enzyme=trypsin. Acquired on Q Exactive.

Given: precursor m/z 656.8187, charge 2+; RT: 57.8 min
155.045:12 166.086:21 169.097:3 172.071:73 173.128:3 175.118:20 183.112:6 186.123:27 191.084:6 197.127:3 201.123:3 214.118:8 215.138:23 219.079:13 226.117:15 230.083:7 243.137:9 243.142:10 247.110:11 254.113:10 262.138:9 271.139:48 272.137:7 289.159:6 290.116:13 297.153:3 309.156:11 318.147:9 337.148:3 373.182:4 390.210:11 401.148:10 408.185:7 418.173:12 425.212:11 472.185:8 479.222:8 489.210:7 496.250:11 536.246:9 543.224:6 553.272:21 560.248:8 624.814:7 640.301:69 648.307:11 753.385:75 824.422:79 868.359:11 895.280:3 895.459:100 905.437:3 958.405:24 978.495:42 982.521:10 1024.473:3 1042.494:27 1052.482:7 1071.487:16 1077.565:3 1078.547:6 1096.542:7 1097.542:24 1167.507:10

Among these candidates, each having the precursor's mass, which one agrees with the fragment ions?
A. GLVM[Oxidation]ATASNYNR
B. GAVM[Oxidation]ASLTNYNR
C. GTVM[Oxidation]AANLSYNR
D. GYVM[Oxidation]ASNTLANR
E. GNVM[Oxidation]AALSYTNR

It is E, GNVM[Oxidation]AALSYTNR.

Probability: 99%
Assigned peaks:
175.118 y1
289.159 y2
390.210 y3
553.272 y4
640.301 y5
753.385 y6
824.422 y7
895.459 y8
1042.494 y9
172.071 b2
271.139 b3
418.173 b4
489.210 b5
560.248 b6
1024.473 b10
272.137 y2-NH3
373.182 y3-NH3
536.246 y4-NH3
978.495 y9-CH4SO
1077.565 y10-CH4SO
155.045 b2-NH3
254.113 b3-NH3
401.148 b4-NH3
425.212 b5-CH4SO
472.185 b5-NH3
496.250 b6-CH4SO
543.224 b6-NH3
243.142 a3
624.814 prec-CH4SO++
648.307 prec-NH3++
173.128 int LS-CO
183.112 int LS-H2O
186.123 int NV-CO
191.084 int M[Oxidation]A-CO
201.123 int LS
214.118 int NV
219.079 int M[Oxidation]A
247.110 int VM[Oxidation]
290.116 int M[Oxidation]AA
318.147 int VM[Oxidation]A